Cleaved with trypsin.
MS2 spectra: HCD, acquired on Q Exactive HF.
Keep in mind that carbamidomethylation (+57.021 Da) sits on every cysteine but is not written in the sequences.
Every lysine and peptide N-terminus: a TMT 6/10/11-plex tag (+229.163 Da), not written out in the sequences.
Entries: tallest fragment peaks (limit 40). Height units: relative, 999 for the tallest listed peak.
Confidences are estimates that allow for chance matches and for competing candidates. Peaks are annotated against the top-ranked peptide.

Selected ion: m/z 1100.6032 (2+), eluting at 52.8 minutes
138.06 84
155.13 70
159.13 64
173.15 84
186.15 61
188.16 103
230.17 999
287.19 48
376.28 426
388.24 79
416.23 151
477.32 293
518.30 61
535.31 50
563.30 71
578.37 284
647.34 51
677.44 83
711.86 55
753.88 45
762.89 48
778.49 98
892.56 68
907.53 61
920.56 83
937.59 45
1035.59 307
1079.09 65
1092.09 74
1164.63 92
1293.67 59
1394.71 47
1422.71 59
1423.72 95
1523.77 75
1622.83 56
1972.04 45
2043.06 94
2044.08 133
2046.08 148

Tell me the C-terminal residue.
K, lysine.

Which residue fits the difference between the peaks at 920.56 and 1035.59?
The distance between the peaks is 115.03, which fits the residue mass of aspartate (D), 115.03.

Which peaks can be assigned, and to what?
376.28 (y1 +K) | 477.32 (y2 +T) | 578.37 (y3 +T) | 677.44 (y4 +V) | 778.49 (y5 +T) | 907.53 (y6 +E) | 287.19 (b1 +G) | 416.23 (b2 +E) | 563.30 (b3 +F) | 920.56 (b4 +K) | 1035.59 (b5 +D) | 1164.63 (b6 +E) | 1293.67 (b7 +E) | 647.34 (b7^2) | 1422.71 (b8 +E) | 711.86 (b8^2) | 1523.77 (b9 +T) | 1622.83 (b10 +V) | 388.24 (a2) | 535.31 (a3) | 892.56 (a4) | 1394.71 (a8) | 1092.09 (parent-NH3^2) | 230.17 (tag ion) | 1423.72 (b8 iso1)

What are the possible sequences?
* GEFKDEEETVTTK [firm]

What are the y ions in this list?
y1, y2, y3, y4, y5 and y6.

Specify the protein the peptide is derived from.
Clathrin interactor 1 (CLINT1, Q14677), residues 248 to 260.

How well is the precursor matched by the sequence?
m/z (calc) = 1100.6012; error = +1.8 ppm.

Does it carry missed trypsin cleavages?
1, namely after K4.